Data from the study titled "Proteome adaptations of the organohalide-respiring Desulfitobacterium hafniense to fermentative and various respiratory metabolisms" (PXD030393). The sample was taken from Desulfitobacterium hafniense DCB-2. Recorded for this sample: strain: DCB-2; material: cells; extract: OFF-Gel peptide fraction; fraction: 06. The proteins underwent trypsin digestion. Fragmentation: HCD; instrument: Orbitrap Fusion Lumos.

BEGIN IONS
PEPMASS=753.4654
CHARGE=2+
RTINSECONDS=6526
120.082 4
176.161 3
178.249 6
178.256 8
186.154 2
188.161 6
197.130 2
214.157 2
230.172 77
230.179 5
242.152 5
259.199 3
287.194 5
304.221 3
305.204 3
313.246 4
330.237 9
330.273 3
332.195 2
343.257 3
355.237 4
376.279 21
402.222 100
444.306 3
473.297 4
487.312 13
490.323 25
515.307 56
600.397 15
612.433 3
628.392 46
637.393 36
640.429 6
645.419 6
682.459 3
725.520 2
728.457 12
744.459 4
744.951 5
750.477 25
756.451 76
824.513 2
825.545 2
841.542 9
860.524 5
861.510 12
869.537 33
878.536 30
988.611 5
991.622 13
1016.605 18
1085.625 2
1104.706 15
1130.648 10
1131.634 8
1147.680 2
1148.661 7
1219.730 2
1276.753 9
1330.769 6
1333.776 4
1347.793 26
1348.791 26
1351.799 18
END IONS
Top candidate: (tmt)-GDLIQLFNK(tmt) [0.99]
Mods: a TMT 6/10/11-plex tag on the N-terminus and a TMT 6/10/11-plex tag on K9 | Elemental formula: C64[13C]8H118N14[15N]2O18 | Mass error: +9.5 ppm | From protein: DNA mismatch repair protein MutS (mutS, B8FWE9) | Organism: Desulfitobacterium hafniense | Order not fixed by the main ion series: none
Fragment ions:
- 376.279: y1 +K(tmt)
- 490.323: y2 +N
- 637.393: y3 +F
- 750.477: y4 +L
- 878.536: y5 +Q
- 991.622: y6 +I
- 1104.706: y7 +L
- 1219.730: y8 +D
- 287.194: b1 +(tmt)-G
- 402.222: b2 +D
- 515.307: b3 +L
- 628.392: b4 +I
- 756.451: b5 +Q
- 869.537: b6 +L
- 1016.605: b7 +F
- 1130.648: b8 +N
- 473.297: y2-NH3
- 861.510: y5-NH3
- 259.199: a1
- 487.312: a3
- 600.397: a4
- 728.457: a5
- 841.542: a6
- 988.611: a7
- 744.459: prec-H2O²⁺
- 744.951: prec-NH3²⁺
- 214.157: internal IQ-CO
- 242.152: internal IQ
- 355.237: internal LIQ
- 120.082: imm F
- 230.172: intact tag